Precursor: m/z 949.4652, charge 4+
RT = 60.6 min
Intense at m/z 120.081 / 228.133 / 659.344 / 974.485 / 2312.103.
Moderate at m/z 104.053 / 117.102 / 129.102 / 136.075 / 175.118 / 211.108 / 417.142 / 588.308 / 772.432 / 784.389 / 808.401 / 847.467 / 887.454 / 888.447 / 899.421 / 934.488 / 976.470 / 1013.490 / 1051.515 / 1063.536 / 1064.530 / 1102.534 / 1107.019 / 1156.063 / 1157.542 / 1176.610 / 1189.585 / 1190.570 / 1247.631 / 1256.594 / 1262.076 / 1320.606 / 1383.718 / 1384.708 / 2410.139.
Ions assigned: 974.485: y9 | 228.133: b2 | 659.344: y6 | 120.081: F immonium | 887.454: y8 | 175.118: y1 | 1189.585: y11 | 772.432: y7 | 1320.606: y12 | 588.308: y5 | 1102.534: y10 | 104.053: M immonium | 1156.063: b20-NH3²⁺ | 211.108: b2-NH3
Leading candidate: VQIGVVQFSHENKEEFQLNTFMSQSDIANAIDR, strong, 90%
Calculated monoisotopic mass: 3793.8370 Da | Precursor mass error: -1.4 ppm | Bond coverage: 10 of 32 | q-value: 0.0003 | Species: Mus musculus | Neutral mass: 3793.832 Da | Residues the ladder does not order: V1-Q2, I3-F21, N29-D32

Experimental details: This sample is of Mus musculus origin. Recorded for this sample: material: heart. Proteins were proteolysed with trypsin. Tandem mass spectra were obtained on Q Exactive.